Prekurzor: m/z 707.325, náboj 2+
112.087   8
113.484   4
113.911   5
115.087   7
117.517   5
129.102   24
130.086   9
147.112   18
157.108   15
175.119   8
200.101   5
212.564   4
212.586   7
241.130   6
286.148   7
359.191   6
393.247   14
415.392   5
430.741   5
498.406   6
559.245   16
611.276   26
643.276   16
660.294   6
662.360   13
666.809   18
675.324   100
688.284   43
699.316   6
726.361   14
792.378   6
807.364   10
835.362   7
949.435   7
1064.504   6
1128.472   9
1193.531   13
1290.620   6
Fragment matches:
147.112,y1
726.361,y5
286.148,b2
559.245,b5
688.284,b6
835.362,b7
129.102,y1-H2O
130.086,y1-NH3
359.191,y3-CH4SO
662.360,y5-CH4SO
1064.504,y9-CH4SO
1193.531,y10-CH4SO
660.294,a6
807.364,a7
675.324,precursor-CH4SO++
112.087,immonium R-NH3
Best candidate: RESGEEFRM(ox)EK, very strong, 99%
Chemical formula: C57H92N18O22S; Share of listed intensity explained: 61%; Cleavages seen: 5 of 10; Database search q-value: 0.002; Taxon: Homo sapiens; Neutral mass: 1412.635 Da; Stretches of unproven order: R1-E2, S3-E5, R8-E10

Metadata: The material is from Homo sapiens. Conditions of this sample: material: cultured cells incubated with human plasma; treatment: human plasma and biotin (TurboID proximity labeling); extract: streptavidin pull-down of biotinylated proteins. Protease: trypsin. Fragmentation by HCD; spectra measured on Q Exactive.